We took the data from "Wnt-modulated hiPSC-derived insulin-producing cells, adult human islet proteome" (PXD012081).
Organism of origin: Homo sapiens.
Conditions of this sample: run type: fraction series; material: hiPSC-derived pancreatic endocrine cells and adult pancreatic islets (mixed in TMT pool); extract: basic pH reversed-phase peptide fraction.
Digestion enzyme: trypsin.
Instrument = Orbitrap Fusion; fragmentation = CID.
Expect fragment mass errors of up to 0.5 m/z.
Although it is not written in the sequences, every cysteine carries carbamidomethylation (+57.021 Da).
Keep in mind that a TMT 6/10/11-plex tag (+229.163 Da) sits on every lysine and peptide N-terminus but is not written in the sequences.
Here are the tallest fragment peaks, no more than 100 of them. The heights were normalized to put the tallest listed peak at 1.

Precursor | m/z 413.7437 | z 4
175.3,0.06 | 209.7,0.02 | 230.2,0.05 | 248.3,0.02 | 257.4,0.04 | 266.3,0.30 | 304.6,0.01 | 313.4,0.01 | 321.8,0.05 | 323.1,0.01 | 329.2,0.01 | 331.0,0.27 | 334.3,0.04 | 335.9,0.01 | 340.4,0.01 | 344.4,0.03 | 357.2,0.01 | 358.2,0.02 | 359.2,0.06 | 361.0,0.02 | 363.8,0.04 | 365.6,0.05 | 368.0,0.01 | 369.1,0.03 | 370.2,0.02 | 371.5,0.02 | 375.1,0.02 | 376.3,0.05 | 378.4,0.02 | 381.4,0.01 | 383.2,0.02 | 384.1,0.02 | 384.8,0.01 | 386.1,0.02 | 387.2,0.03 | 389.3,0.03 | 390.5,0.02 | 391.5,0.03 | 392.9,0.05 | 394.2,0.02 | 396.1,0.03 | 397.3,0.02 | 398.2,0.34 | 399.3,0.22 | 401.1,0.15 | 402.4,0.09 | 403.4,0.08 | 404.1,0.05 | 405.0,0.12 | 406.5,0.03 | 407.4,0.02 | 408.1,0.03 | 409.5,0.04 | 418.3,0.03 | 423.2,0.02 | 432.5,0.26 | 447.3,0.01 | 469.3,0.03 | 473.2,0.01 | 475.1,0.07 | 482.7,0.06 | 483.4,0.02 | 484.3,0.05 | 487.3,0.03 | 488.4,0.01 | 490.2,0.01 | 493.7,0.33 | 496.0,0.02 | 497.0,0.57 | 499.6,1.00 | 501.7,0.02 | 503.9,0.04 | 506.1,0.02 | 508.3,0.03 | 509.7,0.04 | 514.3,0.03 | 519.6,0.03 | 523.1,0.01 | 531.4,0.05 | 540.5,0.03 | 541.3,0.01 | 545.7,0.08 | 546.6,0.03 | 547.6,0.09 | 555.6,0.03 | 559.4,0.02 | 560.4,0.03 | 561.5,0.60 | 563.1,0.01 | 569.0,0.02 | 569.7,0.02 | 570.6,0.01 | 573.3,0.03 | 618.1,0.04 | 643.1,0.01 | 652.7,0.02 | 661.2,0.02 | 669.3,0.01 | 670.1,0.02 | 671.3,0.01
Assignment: EFKEEISRR 99%
Molecular formula: C67[13C]8H124N18[15N]2O21; Precursor mass error: -0.1 ppm; Matched intensity: 38%; From protein: Ubiquilin-4 (UBQLN4, Q9NRR5); Position in protein: 36-44; Species: Homo sapiens
Explained peaks: 266.3 y4^2, 331.0 y5^2 or y2, 359.2 b1, 401.1 y3-NH3, 418.3 y3, 432.5 b3^2, 493.7 b8^3, 497.0 b4^2, 531.4 y4, 561.5 b5^2